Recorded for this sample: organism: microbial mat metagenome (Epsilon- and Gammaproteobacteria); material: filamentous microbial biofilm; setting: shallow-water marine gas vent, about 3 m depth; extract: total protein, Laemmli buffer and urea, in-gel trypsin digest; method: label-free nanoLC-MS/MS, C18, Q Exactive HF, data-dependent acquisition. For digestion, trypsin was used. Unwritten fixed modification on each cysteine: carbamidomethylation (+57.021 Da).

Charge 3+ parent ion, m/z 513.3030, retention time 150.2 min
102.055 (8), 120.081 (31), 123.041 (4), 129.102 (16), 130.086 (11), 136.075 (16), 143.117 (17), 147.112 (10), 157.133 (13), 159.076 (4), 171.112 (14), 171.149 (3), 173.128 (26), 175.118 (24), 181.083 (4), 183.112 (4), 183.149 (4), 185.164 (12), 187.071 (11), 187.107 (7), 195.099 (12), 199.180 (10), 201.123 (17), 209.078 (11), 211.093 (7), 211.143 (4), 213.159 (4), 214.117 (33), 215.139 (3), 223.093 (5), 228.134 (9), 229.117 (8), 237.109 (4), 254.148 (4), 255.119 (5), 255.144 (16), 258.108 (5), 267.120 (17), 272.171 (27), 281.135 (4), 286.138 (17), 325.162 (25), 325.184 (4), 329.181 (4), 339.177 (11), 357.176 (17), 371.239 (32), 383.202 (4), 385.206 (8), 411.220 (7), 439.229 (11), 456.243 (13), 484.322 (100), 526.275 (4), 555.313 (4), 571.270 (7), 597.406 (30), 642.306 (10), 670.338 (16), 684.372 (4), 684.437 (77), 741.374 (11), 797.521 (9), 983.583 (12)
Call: VAGEVVDALSIIVPR (prob. 99%)
Mods: none
Molecular formula: C69H120N18O21
Monoisotopic mass: 1536.8875 Da
Error: -0.2 ppm
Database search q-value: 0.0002
Order not shown by the fragments: V1-A2
Annotated peaks:
E immonium 102.055
a(2) 143.117
internal GE-28 159.076
b(2) 171.112
internal LS-28 173.128
y(1) 175.118
internal LS-18 183.112
internal IV-28 185.164
internal GE 187.071
internal LS 201.123
internal IV 213.159
b(3) 228.134
internal EV 229.117
y(2)-17 255.144
internal AGE 258.108
y(2) 272.171
internal GEV 286.138
a(4) 329.181
b(4) 357.176
y(3) 371.239
internal GEVV 385.206
b(5) 456.243
y(4) 484.322
b(6) 555.313
y(5) 597.406
b(7) 670.338
y(6) 684.437
b(8) 741.374
y(7) 797.521
y(9) 983.583